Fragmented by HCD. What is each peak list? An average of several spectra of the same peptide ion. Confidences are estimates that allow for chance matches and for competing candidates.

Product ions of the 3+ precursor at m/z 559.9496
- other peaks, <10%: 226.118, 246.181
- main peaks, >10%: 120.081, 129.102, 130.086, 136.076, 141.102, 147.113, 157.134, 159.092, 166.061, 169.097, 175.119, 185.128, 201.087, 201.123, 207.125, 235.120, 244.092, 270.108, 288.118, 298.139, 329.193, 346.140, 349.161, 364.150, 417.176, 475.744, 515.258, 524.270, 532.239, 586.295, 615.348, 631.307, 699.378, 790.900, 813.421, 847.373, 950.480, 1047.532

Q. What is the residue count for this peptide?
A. Residues: 16.

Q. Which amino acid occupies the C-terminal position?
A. Arginine (R)

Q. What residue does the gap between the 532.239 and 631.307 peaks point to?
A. Measured gap 99.068 versus residue mass 99.068: a match to valine (V).

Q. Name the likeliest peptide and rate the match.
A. PAESFVPHNLAGEGPR - 0.99

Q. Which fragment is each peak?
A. 120.081 (immonium F); 141.102 (a2); 157.134 (internal LA-CO); 169.097 (b2); 175.119 (y1); 185.128 (internal LA); 201.087 (internal AE); 207.125 (internal PH-CO); 235.120 (internal PH); 244.092 (internal GEG); 270.108 (internal AES-H2O); 288.118 (internal AES); 298.139 (b3); 329.193 (y3); 346.140 (internal ESF-H2O); 349.161 (internal PHN); 364.150 (internal ESF); 475.744 (y9++); 515.258 (y5); 524.270 (y10++); 532.239 (b5); 586.295 (y6); 631.307 (b6); 699.378 (y7); 790.900 (y15++); 813.421 (y8); 950.480 (y9); 1047.532 (y10)

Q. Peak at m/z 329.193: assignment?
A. Assignment for m/z 329.193: y3, i.e. the last 3 residues (GPR), charge 1+.

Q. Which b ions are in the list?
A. b2, b3, b5 and b6.

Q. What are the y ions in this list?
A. y1, y3, y5, y6, y7, y8, y9, y10 and y15.

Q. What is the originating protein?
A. DNA polymerase III subunit chi (holC, P28905), residues 60 to 75.